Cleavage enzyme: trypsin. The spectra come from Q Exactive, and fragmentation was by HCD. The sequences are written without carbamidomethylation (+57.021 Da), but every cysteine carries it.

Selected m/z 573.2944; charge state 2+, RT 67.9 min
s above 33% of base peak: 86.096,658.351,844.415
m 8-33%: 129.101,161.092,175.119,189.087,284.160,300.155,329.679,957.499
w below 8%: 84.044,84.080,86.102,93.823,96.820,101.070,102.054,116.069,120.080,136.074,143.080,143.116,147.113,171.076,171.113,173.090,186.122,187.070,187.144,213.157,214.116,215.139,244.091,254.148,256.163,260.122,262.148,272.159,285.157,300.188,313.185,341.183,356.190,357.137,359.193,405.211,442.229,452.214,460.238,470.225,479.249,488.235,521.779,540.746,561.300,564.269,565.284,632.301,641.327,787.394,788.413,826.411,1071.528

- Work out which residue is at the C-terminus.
  Residue: arginine (R).

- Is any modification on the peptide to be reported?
  No modifications to list.

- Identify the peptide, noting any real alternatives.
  {"STLGEPGVTER": 0.99}

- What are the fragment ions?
  658.351 [y6] | 844.415 [y8] | 86.096 [L/I immonium] | 284.160 [b3-H2O] | 329.679 [y6^2] | 957.499 [y9] | 189.087 [b2] | 175.119 [y1] | 300.155 [int LGE] | 161.092 [a2] | 787.394 [y7] | 171.076 [b2-H2O] | 171.113 [int LG] | 405.211 [y3] | 215.139 [int TL] | 359.193 [b4] | 488.235 [b5] | 272.159 [int TLG] | 561.300 [y5] | 187.144 [int TL-CO] | 187.070 [int GE] | 102.054 [E immonium] | 341.183 [b4-H2O] | 143.116 [int LG-CO] | 479.249 [y9^2] | 826.411 [y8-H2O] | 470.225 [b5-H2O] | 641.327 [y6-NH3] | 460.238 [a5] | 84.044 [E-H2O immonium] | 254.148 [int PGV]

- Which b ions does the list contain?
  b2, b4 and b5.

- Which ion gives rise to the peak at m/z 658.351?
  The peak at m/z 658.351 is the ion y6, which here means the last 6 residues (PGVTER), charge 1+.

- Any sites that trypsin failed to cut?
  No, none.